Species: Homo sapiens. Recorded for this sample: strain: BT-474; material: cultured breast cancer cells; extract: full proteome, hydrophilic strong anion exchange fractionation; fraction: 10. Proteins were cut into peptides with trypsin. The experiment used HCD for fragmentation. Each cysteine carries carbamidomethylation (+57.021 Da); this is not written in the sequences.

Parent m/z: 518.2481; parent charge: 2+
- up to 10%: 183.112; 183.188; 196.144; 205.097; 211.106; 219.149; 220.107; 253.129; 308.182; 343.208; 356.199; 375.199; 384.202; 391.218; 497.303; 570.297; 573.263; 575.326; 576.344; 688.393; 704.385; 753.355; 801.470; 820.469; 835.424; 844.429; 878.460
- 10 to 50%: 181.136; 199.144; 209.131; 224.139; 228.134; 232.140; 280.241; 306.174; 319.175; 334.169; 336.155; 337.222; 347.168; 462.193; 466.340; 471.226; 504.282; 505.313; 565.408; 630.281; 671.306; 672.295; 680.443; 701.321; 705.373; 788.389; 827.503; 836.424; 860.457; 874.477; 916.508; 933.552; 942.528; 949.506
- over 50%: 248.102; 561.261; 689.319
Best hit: [Carbamyl]-GFVQVDDGR
Estimated confidence: 99%
Precursor error: +3.4 ppm
Cleavages seen: 6 of 8
Protein match: Arginine--tRNA ligase, cytoplasmic (RARS1, P54136)
Protein positions: 353-361
Organism: Homo sapiens
Order not shown by the fragments: G1-F2, G8-R9
Peak assignments: 689.319 = b6 | 248.102 = b2 | 561.261 = y5 | 347.168 = b3 | 232.140 = y2 | 462.193 = y4 | 672.295 = b6-NH3 | 788.389 = y7 | 228.134 = VQ internal | 671.306 = b6-H2O | 319.175 = a3 | 336.155 = y6-H2O++ | 220.107 = a2 | 375.199 = FVQ internal